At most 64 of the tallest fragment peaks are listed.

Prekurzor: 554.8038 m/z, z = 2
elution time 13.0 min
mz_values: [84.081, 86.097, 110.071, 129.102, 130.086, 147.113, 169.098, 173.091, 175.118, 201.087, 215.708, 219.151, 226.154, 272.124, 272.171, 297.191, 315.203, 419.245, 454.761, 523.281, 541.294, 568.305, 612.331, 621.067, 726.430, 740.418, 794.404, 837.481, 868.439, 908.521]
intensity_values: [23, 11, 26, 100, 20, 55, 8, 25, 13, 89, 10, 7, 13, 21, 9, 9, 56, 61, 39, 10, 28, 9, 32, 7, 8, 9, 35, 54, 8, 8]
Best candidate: AEAPKAPEPAK
How sure: 0.99
PTMs: none | Error: +0.6 ppm | Matched intensity: 87% | Cleavages seen: 7 of 10 | Protein: Dihydrolipoyllysine-residue succinyltransferase component of 2-oxoglutarate dehydrogenase complex, mitochondrial (100120735, A0A7M7G6E5) | Protein positions: 170-180 | Observed mass: 1107.593 Da | Stretches of unproven order: A1-E2, P7-E8, P9-A10
Marked peaks:
84.08 → imm(K-NH3)
129.10 → y1-H2O
130.09 → y1-NH3
147.11 → y1
169.10 → int. AP
173.09 → a2
201.09 → b2
226.15 → int. PK
272.12 → b3
297.19 → y3-H2O
315.20 → y3
419.25 → y8^2
454.76 → y9^2
523.28 → y5-H2O
541.29 → y5
568.31 → b6
612.33 → y6
740.42 → y7
794.40 → b8
837.48 → y8
908.52 → y9

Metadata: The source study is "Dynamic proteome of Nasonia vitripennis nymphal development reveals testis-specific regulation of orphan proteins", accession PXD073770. Sample species: Nasonia vitripennis. The proteins underwent trypsin digestion. Instrument for these spectra: Q Exactive HF.